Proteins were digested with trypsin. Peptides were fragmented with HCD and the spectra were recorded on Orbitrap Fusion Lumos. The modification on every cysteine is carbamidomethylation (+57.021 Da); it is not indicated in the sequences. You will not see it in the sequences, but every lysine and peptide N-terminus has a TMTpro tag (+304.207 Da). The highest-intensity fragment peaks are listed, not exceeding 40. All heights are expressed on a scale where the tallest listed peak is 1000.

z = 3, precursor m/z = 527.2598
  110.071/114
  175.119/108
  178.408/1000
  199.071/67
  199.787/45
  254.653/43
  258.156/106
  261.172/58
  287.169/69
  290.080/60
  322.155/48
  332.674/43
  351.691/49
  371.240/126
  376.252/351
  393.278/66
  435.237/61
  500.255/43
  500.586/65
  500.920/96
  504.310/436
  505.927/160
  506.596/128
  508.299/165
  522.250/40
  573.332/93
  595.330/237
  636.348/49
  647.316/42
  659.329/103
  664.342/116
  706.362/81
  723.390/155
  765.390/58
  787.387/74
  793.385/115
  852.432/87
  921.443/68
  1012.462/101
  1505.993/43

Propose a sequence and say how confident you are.
AQCEQSHLM(ox)R
Confidence in the match: 99%

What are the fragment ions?
imm H 110.071
y1 175.119
y2-CH4SO 258.156
y2 322.155
y3-CH4SO 371.240
b1 376.252
y3 435.237
b2 504.310
precursor-CH4SO^3+ 505.927
y4-CH4SO 508.299
y5-CH4SO 595.330
a3 636.348
b3-NH3 647.316
y5 659.329
b3 664.342
y6-CH4SO 723.390
a4 765.390
y6 787.387
b4 793.385
y7-CH4SO 852.432
b5 921.443
y8-CH4SO 1012.462